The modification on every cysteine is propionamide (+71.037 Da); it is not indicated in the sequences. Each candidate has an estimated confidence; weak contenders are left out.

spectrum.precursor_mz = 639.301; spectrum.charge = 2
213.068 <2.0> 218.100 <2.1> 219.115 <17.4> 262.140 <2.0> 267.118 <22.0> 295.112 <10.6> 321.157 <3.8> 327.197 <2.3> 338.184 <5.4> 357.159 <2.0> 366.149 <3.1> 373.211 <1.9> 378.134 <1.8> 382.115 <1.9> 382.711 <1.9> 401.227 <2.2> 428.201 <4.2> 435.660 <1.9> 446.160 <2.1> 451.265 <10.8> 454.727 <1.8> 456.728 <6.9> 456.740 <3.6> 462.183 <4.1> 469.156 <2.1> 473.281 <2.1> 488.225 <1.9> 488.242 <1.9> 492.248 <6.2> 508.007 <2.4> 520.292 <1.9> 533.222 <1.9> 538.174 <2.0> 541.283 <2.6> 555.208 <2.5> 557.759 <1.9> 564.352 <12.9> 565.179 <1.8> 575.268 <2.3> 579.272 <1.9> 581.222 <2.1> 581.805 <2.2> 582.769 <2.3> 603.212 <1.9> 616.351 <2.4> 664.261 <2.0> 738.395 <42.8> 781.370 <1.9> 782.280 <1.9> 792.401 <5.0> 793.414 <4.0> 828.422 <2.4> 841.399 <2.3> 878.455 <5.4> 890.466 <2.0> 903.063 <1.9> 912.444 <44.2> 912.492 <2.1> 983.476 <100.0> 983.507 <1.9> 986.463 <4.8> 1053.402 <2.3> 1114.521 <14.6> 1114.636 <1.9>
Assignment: YMACCLLYR (prob. 99%)
Modified residues: only the fixed ones; Molecular formula: C56H88N14O14S3; Monoisotopic mass: 1276.5767 Da; Matched intensity: 70%; Bonds covered: 7 of 8; Neutral mass: 1276.587 Da; Residues the ladder does not order: Y8-R9
Peaks accounted for:
213.068 <2.0>(none) 218.100 <2.1>(none) 219.115 <17.4>(none) 262.140 <2.0>(none) 267.118 <22.0>(a2) 295.112 <10.6>(b2) 321.157 <3.8>(y2-NH3) 327.197 <2.3>(none) 338.184 <5.4>(y2) 357.159 <2.0>(none) 366.149 <3.1>(b3) 373.211 <1.9>(none) 378.134 <1.8>(none) 382.115 <1.9>(none) 382.711 <1.9>(none) 401.227 <2.2>(none) 428.201 <4.2>(none) 435.660 <1.9>(none) 446.160 <2.1>(none) 451.265 <10.8>(y3) 454.727 <1.8>(none) 456.728 <6.9>(y6++) 456.740 <3.6>(none) 462.183 <4.1>(int. CCL) 469.156 <2.1>(none) 473.281 <2.1>(none) 488.225 <1.9>(none) 488.242 <1.9>(none) 492.248 <6.2>(y7++) 508.007 <2.4>(none) 520.292 <1.9>(none) 533.222 <1.9>(int. ACCL) 538.174 <2.0>(none) 541.283 <2.6>(none) 555.208 <2.5>(none) 557.759 <1.9>(y8++) 564.352 <12.9>(y4) 565.179 <1.8>(none) 575.268 <2.3>(int. CCLL) 579.272 <1.9>(none) 581.222 <2.1>(none) 581.805 <2.2>(none) 582.769 <2.3>(none) 603.212 <1.9>(none) 616.351 <2.4>(none) 664.261 <2.0>(none) 738.395 <42.8>(y5) 781.370 <1.9>(none) 782.280 <1.9>(none) 792.401 <5.0>(none) 793.414 <4.0>(none) 828.422 <2.4>(none) 841.399 <2.3>(none) 878.455 <5.4>(none) 890.466 <2.0>(none) 903.063 <1.9>(none) 912.444 <44.2>(y6) 912.492 <2.1>(none) 983.476 <100.0>(y7) 983.507 <1.9>(none) 986.463 <4.8>(none) 1053.402 <2.3>(none) 1114.521 <14.6>(y8) 1114.636 <1.9>(none)

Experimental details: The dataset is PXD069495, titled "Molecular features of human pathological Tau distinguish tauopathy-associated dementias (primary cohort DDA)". The sample derives from Homo sapiens. Experimental condition: material: cerebral cortex; clinical group: chronic traumatic encephalopathy; extract: sarkosyl-insoluble fraction. Digestion was done with trypsin. For these measurements the instrument was timsTOF Pro.